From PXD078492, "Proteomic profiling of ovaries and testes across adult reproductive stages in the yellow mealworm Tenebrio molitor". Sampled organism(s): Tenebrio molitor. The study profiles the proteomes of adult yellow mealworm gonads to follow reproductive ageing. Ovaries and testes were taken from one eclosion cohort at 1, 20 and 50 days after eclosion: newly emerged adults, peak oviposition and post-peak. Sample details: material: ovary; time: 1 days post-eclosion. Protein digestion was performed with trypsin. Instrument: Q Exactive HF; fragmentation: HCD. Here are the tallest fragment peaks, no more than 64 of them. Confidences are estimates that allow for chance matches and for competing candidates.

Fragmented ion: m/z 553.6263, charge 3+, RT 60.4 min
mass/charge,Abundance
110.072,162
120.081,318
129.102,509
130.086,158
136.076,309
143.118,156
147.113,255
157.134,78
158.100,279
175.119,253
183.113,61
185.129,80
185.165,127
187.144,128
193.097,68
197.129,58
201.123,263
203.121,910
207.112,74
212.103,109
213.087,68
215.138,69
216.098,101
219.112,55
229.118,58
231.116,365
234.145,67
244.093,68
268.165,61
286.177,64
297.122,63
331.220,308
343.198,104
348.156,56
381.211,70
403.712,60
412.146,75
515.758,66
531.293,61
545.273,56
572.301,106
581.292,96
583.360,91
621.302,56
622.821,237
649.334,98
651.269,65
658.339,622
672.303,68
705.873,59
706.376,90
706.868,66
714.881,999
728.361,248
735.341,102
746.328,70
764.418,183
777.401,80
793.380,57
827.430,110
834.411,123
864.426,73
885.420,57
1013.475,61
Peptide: MVIATLQNVNEDRR
Confidence: confident
Molecular formula: C68H119N23O23S | Precursor mass error: +0.0 ppm | Share of listed intensity explained: 53% | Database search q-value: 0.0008 | Species: Tenebrio molitor
Ions assigned: y12^2+ = 714.881, a2 = 203.121, y11^2+ = 658.339, b2 = 231.116, y2 = 331.220, y1 = 175.119, y10^2+ = 622.821, y13^2+ = 764.418, internal TL-CO = 187.144, y9^2+ = 572.301, internal TLQ = 343.198, internal NE-CO = 216.098, y11-H2O^2+ = 649.334, y12-H2O^2+ M+1 = 706.376, internal IA = 185.129, internal IA-CO = 157.134, internal TL = 215.138, internal NE = 244.093, y5-NH3 = 672.303, y8^2+ = 515.758, internal IAT = 286.177, internal IAT-H2O = 268.165, y8-NH3 = 1013.475, y12-H2O^2+ = 705.873, internal TL-H2O = 197.129, y7-NH3 = 885.420